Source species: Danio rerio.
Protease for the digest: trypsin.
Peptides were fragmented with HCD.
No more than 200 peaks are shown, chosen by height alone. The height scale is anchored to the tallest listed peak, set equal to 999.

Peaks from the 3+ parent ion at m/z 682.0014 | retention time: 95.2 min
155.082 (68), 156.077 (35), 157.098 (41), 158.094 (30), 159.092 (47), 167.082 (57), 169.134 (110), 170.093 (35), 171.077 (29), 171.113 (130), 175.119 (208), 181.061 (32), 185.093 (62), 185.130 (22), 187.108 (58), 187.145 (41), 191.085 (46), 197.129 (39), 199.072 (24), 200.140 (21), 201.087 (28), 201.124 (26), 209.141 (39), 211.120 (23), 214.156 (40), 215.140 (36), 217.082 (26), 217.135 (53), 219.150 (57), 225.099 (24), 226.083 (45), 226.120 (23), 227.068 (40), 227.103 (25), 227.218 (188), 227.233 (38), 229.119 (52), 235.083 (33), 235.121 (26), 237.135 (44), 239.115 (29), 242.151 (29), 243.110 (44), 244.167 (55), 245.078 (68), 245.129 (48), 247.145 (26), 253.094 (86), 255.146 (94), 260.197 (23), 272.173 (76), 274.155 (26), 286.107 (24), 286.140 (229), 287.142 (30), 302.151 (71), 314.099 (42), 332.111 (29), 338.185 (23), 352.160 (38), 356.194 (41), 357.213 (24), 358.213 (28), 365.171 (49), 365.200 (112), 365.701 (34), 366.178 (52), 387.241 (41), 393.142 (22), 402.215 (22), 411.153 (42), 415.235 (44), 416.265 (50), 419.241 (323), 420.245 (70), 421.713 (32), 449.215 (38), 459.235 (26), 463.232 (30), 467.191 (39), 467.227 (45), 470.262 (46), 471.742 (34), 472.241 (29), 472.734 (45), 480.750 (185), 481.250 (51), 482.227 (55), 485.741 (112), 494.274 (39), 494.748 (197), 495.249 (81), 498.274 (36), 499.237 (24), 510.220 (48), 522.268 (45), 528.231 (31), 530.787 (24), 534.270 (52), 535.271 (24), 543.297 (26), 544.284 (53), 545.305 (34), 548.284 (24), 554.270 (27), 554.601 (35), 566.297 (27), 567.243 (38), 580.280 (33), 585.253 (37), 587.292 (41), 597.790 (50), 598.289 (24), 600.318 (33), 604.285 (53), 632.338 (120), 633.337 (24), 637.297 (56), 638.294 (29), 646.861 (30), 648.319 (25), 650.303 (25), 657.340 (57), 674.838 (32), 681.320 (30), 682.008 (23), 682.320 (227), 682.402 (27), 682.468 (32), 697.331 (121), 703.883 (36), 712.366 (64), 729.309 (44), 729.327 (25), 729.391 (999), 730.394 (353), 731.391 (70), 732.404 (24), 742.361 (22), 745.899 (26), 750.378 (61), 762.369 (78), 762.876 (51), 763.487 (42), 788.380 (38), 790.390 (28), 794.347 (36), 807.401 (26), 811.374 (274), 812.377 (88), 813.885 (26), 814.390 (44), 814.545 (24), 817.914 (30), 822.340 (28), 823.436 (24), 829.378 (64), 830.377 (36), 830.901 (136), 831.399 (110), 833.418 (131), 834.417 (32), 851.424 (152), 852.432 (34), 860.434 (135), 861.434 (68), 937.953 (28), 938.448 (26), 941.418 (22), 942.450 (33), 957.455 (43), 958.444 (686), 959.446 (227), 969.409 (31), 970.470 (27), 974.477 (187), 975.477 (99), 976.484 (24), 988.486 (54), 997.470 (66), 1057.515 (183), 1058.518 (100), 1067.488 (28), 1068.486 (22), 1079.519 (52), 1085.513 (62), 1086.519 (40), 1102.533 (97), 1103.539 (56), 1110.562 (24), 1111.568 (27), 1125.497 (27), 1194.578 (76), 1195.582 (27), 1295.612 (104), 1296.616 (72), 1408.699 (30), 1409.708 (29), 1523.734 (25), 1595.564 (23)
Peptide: EDSPVGPFLQNMPSEQIR, probability 0.99
Modified residues: none
Calculated mass: 2042.9731 Da
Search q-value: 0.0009
Precursor neutral mass: 2042.982 Da
Order not shown by the fragments: E1-D2, P4-V5, P7-F8, Q16-I17
Marked peaks:
y1: 175.119
y3: 416.265
y4: 545.305
y5: 632.338
y6: 729.391
y6^2: 365.200
y7: 860.434
y8: 974.477
y9: 1102.533
b2: 245.078
b3: 332.111
b5: 528.231
b6: 585.253
b8: 829.378
y1-NH3: 158.094
y6-NH3: 712.366
y6-H2O^2: 356.194
y7-H2O^2: 421.713
y8-NH3: 957.455
y9-NH3: 1085.513
y13-NH3^2: 750.378
b2-H2O: 227.068
b3-H2O: 314.099
b4-H2O: 411.153
b5-H2O: 510.220
b6-H2O: 567.243
a2: 217.082
int GPF: 302.151
int PFL: 358.213
int GPFL: 415.235
int PVGPF: 498.274
int PFLQN: 600.318
y6^2 M+1: 365.701
y5 M+1: 633.337
y6 M+1: 730.394
y6 M+2: 731.391
b8 M+1: 830.377
y7 M+1: 861.434
y8 M+1: 975.477
y8 M+2: 976.484
y9-NH3 M+1: 1086.519
y9 M+1: 1103.539